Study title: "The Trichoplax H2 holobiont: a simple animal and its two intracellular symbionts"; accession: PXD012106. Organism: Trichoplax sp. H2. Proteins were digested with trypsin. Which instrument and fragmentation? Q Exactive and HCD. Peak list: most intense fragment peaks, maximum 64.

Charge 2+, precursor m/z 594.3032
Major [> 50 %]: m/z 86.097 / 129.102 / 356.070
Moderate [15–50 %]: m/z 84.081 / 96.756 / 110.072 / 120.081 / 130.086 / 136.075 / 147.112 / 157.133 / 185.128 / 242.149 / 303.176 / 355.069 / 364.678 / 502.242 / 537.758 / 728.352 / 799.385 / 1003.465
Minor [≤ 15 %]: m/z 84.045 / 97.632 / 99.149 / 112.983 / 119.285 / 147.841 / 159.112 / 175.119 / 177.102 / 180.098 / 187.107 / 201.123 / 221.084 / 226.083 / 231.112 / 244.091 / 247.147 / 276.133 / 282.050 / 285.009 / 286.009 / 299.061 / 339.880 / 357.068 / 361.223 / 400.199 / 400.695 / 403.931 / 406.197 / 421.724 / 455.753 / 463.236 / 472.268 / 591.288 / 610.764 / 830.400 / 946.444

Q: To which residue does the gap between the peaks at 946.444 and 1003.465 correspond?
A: Observed 57.021, residue mass 57.021, matched to glycine (G).

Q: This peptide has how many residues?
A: A total of 11 residues.

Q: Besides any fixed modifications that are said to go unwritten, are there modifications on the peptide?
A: Yes, the peptide has carbamidomethylation on C8.

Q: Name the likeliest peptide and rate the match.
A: LAGFAHQC(+57.02)GVK [confident, 99%]

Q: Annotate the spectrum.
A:
- imm Q-NH3, 84.045
- imm K-NH3, 84.081
- imm L/I, 86.097
- imm H, 110.072
- imm F, 120.081
- y(1)-H2O, 129.102
- y(1)-NH3, 130.086
- y(1), 147.112
- a(2), 157.133
- b(2), 185.128
- b(3), 242.149
- int AGF, 276.133
- y(6)²⁺, 364.678
- y(7)²⁺, 400.199
- y(4), 463.236
- y(9)²⁺, 502.242
- y(10)²⁺, 537.758
- y(5), 591.288
- y(6), 728.352
- y(7), 799.385
- y(8), 946.444
- y(9), 1003.465

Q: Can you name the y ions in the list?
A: y1, y4, y5, y6, y7, y8, y9 and y10.